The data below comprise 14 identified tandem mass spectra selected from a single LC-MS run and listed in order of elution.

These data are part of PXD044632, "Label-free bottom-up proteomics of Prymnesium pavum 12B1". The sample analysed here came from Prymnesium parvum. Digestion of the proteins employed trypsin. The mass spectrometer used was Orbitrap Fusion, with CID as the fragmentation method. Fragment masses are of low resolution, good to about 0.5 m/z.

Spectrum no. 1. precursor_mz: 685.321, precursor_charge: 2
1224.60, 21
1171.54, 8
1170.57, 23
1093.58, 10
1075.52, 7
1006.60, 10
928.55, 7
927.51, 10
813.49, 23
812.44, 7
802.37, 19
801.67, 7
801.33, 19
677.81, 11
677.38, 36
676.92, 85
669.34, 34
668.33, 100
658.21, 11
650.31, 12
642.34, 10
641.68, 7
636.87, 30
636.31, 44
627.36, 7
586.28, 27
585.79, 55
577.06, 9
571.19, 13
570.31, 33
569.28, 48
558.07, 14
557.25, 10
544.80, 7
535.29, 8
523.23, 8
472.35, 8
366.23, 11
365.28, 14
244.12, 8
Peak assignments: y3 365.28; y10++ 557.25; b6 558.07; y5 569.28; b7-H2O 668.33; b7-H2O iso1 669.34; b8 801.33; y7 812.44; y8 927.51; y8 iso1 928.55; b11-NH3 1075.52
Interpretation: VTGGQDKDGFSMK [probable, 90%]
Theoretical neutral mass: 1368.6344 Da | Protein: 40S ribosomal protein S6 (AB1Y20_010605, A0AB34IP16)

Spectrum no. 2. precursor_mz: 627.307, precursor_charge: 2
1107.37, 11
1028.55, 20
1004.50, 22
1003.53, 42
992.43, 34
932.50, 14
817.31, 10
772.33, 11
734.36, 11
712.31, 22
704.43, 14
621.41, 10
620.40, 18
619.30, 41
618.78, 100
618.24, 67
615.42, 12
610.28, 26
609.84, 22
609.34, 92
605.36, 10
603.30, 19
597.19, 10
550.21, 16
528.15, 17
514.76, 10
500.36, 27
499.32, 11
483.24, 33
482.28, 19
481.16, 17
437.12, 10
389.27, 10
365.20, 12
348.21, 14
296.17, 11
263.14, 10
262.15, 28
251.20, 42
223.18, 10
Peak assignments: a2 223.18; b2 251.20; y2 262.15; b4 437.12; y5 603.30; parent-H2O++ 618.78; y6 704.43; y7 817.31; y8 932.50; b9 992.43; y9 1003.53; y9 iso1 1004.50
Interpretation: HLADLTPEDSR [confident, 99%]
Theoretical neutral mass: 1252.6048 Da | Protein: CRAL-TRIO domain-containing protein (AB1Y20_020059, A0AB34JXN5)

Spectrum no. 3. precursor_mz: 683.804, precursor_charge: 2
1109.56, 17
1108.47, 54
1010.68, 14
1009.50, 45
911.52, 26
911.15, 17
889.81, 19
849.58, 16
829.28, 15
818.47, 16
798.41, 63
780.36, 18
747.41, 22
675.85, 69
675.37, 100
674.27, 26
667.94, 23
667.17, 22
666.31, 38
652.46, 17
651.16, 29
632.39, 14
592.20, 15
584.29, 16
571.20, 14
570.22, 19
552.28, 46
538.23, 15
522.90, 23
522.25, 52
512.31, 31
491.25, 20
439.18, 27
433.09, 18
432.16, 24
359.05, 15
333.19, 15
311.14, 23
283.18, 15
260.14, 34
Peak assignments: b2 260.14; b3 359.05; y3 432.16; a4 491.25; y5 632.39; y6 747.41
Interpretation: VC[+57.0215]VC[+57.0215]TDSIEQR [probable, 90%]
Theoretical neutral mass: 1365.6017 Da | Protein: Eukaryotic translation initiation factor 4 gamma 2 (AB1Y20_001368, A0AB34K842)

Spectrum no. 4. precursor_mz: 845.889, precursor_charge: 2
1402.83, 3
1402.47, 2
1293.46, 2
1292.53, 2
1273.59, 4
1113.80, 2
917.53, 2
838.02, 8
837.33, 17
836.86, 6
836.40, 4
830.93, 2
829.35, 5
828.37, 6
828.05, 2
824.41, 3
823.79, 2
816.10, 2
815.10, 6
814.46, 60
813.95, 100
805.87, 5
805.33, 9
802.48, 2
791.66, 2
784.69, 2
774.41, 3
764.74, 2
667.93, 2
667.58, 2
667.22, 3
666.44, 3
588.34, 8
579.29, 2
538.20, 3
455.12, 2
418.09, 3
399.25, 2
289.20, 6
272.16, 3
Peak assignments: y2-NH3 272.16; y2 289.20; b3 399.25; y3 418.09; y6 774.41; parent-H2O++ 836.86; b8 917.53; b11 1273.59; y11 1292.53; b12 1402.83
Interpretation: RLEANGM[+15.9949]ENIEENR [probable, 90%]
Theoretical neutral mass: 1689.7740 Da | Protein: Fructose-bisphosphate aldolase (AB1Y20_009812, A0AB34K5M0)

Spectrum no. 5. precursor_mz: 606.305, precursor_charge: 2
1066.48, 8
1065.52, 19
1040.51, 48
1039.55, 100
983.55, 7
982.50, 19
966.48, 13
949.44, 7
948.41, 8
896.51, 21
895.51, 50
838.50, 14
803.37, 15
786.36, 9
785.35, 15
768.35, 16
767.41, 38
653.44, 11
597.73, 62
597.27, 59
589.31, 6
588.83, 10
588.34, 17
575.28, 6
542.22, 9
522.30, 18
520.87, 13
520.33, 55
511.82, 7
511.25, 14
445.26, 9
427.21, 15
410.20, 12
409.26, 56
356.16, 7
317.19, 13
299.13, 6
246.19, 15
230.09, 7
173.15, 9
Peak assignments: b2 173.15; b3 230.09; y2 246.19; b4-H2O 299.13; b4 317.19; b5-H2O 356.16; y3 409.26; y3 iso1 410.20; b6-H2O 427.21; b6 445.26; y10-H2O++ 511.25; y10++ 520.33; y4 522.30; b7-NH3 542.22; parent-H2O++ 597.73; y5 653.44; y6 767.41; y6 iso1 768.35; b9-H2O 785.35; b9 803.37; y7 838.50; y8 895.51; y8 iso1 896.51; b10-H2O 948.41; b10 966.48; y9 982.50; y9 iso1 983.55; y10 1039.55; y10 iso1 1040.51; b11 1065.52; b11 iso1 1066.48
Interpretation: TAGSGANMLYVK [confident, 99%]
Theoretical neutral mass: 1210.6016 Da | Protein: P-type Ca(2+) transporter (AB1Y20_021595, A0AB34JMQ3)

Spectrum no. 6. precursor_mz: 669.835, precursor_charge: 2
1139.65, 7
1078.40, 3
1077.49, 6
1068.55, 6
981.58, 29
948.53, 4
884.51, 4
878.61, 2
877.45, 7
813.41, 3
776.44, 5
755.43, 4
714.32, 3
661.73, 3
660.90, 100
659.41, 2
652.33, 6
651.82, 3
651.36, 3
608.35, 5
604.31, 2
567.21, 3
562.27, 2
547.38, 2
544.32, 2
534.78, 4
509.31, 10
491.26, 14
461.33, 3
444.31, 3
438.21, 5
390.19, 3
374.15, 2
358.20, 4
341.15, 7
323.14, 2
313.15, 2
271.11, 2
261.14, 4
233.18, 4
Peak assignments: b4-NH3 341.15; b4 358.20; y4-H2O or y8++ 491.26; y4 509.31; y9++ 534.78; b6-NH3 567.21; y5 608.35; parent-H2O++ 660.90; b7-NH3 714.32; y6 755.43; b8-NH3 813.41; y8 981.58; y9 1068.55; y10 1139.65
Interpretation: QAASPEFVAYQK [confident, 99%]
Theoretical neutral mass: 1337.6616 Da | Protein: Serine hydroxymethyltransferase (AB1Y20_017475, A0AB34JP43)

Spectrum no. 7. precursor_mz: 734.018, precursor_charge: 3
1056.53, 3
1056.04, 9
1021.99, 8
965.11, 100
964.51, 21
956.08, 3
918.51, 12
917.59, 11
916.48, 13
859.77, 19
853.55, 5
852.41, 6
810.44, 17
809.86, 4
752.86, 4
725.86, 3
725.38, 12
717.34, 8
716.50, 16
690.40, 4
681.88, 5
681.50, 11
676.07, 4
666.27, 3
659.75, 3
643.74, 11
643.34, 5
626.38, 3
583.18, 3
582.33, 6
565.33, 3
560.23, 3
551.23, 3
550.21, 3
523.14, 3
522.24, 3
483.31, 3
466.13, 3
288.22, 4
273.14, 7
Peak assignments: b3 273.14; b5 483.31; b6-NH3 565.33; b6 582.33; b6 iso1 583.18; y18+++ 643.74; y19+++ or y6-NH3 681.50; y15++ 809.86; y8 852.41; y16++ 859.77; y18++ 964.51; y19++ 1021.99
Interpretation: TGNPLVDSVAEHQPGSTEAYK [probable, 90%]
Theoretical neutral mass: 2199.0444 Da | Protein: dolichyl-diphosphooligosaccharide--protein glycotransferase (AB1Y20_013171, A0AB34IKS8)

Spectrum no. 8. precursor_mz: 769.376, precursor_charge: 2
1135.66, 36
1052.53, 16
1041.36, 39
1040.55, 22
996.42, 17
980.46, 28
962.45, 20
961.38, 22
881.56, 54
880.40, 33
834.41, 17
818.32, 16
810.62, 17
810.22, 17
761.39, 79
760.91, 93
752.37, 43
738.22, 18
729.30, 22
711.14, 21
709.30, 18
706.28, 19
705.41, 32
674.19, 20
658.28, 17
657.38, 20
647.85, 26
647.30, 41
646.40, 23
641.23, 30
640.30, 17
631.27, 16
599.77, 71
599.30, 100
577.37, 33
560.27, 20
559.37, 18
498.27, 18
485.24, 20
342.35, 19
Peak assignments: y5 559.37; b7-H2O 640.30; y6 646.40; b8 729.30; y8 880.40; b10-H2O 961.38
Interpretation: ADIDGSVAYSAALER [probable, 90%]
Theoretical neutral mass: 1536.7420 Da | Protein: Arginosuccinase (AB1Y20_010245, A0AB34K6M7)

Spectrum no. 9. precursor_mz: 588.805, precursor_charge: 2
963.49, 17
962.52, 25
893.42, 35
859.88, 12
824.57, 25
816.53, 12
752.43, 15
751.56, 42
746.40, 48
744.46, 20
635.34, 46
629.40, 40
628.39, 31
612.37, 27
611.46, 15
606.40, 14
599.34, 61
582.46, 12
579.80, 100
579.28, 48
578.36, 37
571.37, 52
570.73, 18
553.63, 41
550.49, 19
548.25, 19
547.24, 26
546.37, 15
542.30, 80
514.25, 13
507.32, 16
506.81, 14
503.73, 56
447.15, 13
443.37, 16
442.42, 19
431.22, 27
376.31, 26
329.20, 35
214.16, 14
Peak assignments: b4 431.22; y9++ 447.15; y10++ 503.73; y6 542.30; b5 578.36; parent-H2O++ 579.80; y7 599.34; b6 635.34; y8 746.40; y9 893.42
Interpretation: GILM[+15.9949]FGPPGSGK [probable, 90%]
Theoretical neutral mass: 1175.6009 Da | Protein: Cell division cycle protein 48 (AB1Y20_016926, A0AB34ICJ4)

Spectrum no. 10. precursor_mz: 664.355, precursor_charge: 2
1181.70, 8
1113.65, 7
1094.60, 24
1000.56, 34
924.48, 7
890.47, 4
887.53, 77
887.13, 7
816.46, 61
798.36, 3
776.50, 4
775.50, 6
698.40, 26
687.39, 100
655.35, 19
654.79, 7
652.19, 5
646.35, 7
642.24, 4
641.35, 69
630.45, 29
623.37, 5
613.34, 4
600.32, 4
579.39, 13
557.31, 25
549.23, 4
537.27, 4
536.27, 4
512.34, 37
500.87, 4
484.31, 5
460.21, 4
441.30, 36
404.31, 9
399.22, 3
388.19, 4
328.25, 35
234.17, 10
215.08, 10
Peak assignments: b2 215.08; y2 234.17; b3 328.25; y4 404.31; b4 441.30; a5 484.31; y10++ 500.87; b5 512.34; y11++ 557.31; b6-H2O 623.37; y6 630.45; b6 641.35; b6 iso1 642.24; parent-H2O++ 655.35; y7 687.39; b7 698.40; y8-H2O 798.36; y8 816.46; y9 887.53; b9 924.48; y10 1000.56; b11 1094.60; y11 1113.65; b12 1181.70
Interpretation: DVLLAEGPEGLSK [confident, 99%]
Theoretical neutral mass: 1326.7031 Da | Protein: pyruvate carboxylase (AB1Y20_022075, A0AB34JG84)

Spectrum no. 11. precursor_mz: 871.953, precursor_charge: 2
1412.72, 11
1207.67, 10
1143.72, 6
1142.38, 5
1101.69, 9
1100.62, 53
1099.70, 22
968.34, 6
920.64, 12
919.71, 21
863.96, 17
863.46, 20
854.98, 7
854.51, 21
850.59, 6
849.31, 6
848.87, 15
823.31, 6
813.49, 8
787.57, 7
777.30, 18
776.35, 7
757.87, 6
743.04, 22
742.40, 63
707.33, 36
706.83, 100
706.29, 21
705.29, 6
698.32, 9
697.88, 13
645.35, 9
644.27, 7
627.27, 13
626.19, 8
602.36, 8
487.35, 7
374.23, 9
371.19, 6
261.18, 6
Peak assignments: b2 261.18; y3 374.23; y4 487.35; y5 602.36; b6-H2O 626.19; b6-NH3 627.27; b6 644.27; y6-NH3 698.32; y13++ 706.83; y10 1099.70; a14 1412.72
Interpretation: IFAPNTPSEAIDLAQR [probable, 90%]
Theoretical neutral mass: 1741.8999 Da | Protein: Protein kinase domain-containing protein (AB1Y20_021331, A0AB34JIE0)

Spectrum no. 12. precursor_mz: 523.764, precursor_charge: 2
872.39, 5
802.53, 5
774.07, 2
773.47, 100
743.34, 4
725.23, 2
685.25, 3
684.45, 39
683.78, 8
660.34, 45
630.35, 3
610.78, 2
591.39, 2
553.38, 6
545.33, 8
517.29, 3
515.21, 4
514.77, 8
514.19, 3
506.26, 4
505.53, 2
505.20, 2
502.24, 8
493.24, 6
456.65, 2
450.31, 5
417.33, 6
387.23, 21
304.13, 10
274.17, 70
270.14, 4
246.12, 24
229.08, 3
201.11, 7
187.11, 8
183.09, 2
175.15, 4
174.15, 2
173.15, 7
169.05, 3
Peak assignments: y1 175.15; a2 246.12; b2 274.17; y2 304.13; b3 387.23; y3 417.33; b4 502.24; parent-H2O++ 514.77; y4 545.33; b5 630.35; y5 660.34; b6 743.34; y6 773.47; b7 872.39
Interpretation: SWLDQLER [confident, 99%]
Theoretical neutral mass: 1045.5193 Da | Protein: Uncharacterized protein (AB1Y20_019889, A0AB34JS46)

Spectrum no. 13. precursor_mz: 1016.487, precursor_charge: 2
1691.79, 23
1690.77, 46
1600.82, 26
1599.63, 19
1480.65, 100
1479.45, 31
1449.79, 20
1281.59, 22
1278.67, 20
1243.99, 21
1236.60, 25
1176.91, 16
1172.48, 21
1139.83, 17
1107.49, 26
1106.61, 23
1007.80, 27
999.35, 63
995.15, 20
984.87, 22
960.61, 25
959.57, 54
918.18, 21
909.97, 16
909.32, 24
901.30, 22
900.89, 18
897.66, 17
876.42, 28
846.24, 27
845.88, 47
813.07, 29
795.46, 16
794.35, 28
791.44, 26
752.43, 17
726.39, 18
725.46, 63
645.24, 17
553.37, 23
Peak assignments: b5 553.37; y8 791.44; y16++ 845.88; y10 959.57; y10 iso1 960.61; parent-H2O++ 1007.80; y11 1106.61; y14 1479.45
Interpretation: LTQPLPFEFPAAGGSNDDR [probable, 90%]
Theoretical neutral mass: 2030.9698 Da | Protein: Glycosyltransferase 2-like domain-containing protein (AB1Y20_009485, A0AB34K570)

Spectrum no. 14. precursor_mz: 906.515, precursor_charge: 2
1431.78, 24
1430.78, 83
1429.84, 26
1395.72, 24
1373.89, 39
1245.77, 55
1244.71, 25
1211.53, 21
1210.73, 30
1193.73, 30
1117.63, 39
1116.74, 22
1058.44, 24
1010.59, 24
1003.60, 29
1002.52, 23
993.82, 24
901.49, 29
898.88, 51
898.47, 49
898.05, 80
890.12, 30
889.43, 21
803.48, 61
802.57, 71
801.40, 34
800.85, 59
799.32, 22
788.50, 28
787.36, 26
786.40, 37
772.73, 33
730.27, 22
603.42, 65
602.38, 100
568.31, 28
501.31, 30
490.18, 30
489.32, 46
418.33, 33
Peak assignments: y4 418.33; y5 489.32; b7 568.31; y6 602.38; y17++ 800.85; y8 802.57; y9 901.49; y10 1002.52; b11 1010.59; y11 1116.74; b13-NH3 1193.73; b13 1210.73; b13 iso1 1211.53; y12 1244.71; y15 1429.84
Interpretation: VLGLGGAQNTVTVLASGVR [confident, 99%]
Theoretical neutral mass: 1811.0265 Da | Protein: Ras-GAP domain-containing protein (AB1Y20_012070, A0AB34IN32)